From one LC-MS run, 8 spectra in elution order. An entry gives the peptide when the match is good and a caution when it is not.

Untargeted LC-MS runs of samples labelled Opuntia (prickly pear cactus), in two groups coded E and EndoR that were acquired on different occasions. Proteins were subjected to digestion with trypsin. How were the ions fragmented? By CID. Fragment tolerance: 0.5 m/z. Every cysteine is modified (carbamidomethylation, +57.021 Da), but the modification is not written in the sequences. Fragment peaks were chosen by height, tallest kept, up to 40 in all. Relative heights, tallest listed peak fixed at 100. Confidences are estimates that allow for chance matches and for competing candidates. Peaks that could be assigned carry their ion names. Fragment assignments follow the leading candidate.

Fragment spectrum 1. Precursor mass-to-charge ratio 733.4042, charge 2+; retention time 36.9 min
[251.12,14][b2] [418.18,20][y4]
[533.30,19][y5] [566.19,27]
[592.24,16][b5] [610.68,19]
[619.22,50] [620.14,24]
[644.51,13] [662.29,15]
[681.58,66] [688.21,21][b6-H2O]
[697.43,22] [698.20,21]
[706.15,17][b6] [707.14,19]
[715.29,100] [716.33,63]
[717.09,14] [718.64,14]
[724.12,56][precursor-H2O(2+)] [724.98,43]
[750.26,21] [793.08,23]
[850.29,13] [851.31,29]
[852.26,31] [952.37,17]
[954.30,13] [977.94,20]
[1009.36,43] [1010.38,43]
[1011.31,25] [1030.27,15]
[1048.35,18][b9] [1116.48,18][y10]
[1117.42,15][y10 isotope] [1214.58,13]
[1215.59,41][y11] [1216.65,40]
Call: HIVLENVQN[Deamidated]ASLK - 45%; another sequence or form - 55%

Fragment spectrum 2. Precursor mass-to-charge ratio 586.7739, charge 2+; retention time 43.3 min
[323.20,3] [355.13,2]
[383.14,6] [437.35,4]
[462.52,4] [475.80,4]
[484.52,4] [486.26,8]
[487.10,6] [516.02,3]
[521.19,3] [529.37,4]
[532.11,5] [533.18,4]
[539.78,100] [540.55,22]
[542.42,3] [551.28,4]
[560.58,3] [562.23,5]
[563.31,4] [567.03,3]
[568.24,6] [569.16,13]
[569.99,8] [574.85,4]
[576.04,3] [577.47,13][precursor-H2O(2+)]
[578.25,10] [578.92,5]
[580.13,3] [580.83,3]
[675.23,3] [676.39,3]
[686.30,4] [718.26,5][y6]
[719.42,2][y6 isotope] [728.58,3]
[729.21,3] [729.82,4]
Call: FGSYWVNN[Deamidated]GK - 20%; FGSYWVN[Deamidated]NGK - 5%; another sequence or form - 75%

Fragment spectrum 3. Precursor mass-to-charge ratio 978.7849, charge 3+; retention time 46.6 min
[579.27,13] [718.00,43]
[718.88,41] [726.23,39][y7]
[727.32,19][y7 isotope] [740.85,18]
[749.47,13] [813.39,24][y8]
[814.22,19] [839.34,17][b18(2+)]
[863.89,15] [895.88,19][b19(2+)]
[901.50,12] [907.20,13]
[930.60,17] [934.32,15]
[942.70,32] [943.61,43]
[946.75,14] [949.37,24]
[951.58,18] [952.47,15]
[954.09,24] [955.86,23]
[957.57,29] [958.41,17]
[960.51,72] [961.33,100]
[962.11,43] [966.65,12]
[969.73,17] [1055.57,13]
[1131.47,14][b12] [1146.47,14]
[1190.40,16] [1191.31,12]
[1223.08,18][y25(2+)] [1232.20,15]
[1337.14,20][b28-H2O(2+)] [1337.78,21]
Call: VESSSPEGN[Deamidated]GSVTSTAEGIDESSPQGSIPK - 45%; another sequence or form - 55%

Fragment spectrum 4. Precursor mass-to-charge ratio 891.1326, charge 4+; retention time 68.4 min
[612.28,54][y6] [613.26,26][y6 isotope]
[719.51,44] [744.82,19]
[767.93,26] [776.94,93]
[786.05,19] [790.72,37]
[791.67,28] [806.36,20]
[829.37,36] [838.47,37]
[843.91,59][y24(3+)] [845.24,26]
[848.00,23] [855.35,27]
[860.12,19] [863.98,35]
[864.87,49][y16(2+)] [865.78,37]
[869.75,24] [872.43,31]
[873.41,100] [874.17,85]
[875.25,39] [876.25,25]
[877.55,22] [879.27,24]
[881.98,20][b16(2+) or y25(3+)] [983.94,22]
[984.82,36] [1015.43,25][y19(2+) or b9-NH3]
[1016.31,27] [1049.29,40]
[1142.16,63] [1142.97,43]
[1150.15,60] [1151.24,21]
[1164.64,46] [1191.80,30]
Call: QAQETCAENPESGECAAAWDEVEEVSAAASHAR at M+1 - 55%; another sequence or form - 45%

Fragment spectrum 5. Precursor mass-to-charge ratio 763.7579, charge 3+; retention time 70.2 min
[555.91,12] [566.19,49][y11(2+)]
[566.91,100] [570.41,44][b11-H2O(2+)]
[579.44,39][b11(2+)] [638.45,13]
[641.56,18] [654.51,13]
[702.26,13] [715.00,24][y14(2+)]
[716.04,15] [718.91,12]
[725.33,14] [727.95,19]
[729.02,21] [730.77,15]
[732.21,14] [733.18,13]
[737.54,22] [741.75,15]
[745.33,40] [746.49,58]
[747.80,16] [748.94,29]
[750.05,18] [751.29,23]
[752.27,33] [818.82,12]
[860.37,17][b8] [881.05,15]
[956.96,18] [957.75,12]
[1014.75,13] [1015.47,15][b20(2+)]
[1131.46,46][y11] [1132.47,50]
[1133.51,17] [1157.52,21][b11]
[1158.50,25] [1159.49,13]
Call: FKATDSPLPTVPGYDVAGLVIK at M+1 - 60%; another sequence or form - 40%

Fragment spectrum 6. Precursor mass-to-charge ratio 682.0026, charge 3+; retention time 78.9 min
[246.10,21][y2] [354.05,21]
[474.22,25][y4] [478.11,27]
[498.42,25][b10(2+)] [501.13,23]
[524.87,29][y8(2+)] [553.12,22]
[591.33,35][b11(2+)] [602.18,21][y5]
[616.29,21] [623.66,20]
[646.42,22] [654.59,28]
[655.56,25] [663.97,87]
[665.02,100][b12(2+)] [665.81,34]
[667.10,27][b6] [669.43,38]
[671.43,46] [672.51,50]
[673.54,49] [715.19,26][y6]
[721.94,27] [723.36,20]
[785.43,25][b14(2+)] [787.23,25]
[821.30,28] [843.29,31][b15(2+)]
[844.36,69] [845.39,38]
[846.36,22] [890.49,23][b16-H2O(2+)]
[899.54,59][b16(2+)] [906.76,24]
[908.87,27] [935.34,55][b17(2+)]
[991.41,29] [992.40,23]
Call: HDVADEASAVWFLQDLAR at M+1 - 99%
Modifications: none | Share of listed intensity explained: 37%

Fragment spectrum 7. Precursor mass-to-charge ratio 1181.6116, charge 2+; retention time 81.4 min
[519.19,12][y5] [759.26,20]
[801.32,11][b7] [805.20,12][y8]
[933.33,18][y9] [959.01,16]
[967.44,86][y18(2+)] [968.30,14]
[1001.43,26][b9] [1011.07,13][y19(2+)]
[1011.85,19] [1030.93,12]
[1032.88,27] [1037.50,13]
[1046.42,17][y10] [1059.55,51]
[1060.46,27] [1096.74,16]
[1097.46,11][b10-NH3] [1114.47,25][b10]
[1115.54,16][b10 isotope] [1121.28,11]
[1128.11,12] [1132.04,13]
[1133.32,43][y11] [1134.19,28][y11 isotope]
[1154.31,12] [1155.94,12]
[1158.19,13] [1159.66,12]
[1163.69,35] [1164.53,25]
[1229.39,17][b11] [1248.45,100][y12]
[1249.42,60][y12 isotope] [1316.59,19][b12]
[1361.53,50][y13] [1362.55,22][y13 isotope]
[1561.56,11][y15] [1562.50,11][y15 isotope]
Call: IDLSPFQSLIN[Deamidated]SLQNTASSVAR - 90%
Modifications: deamidation on N11 | Precursor mass error: -3.8 ppm | Share of listed intensity explained: 63%

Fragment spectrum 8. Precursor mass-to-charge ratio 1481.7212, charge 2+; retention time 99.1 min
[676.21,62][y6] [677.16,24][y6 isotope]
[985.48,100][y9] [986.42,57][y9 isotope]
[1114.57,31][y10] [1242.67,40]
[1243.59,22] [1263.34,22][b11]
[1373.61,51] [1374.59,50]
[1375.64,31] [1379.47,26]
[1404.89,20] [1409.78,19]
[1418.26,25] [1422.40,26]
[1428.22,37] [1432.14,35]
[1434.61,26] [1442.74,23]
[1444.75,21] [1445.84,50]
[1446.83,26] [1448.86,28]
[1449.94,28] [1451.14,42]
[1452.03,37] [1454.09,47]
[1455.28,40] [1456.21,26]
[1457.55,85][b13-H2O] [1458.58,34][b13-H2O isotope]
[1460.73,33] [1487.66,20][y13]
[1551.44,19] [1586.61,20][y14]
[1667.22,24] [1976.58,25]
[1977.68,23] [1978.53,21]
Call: TICEDSDPMDVLVLMQ[Deamidated]EPVLPGSFLR - 55%; TICEDSDPMDVLVLMQEPVLPGSFLR at M+1 - 5%; another sequence or form - 40%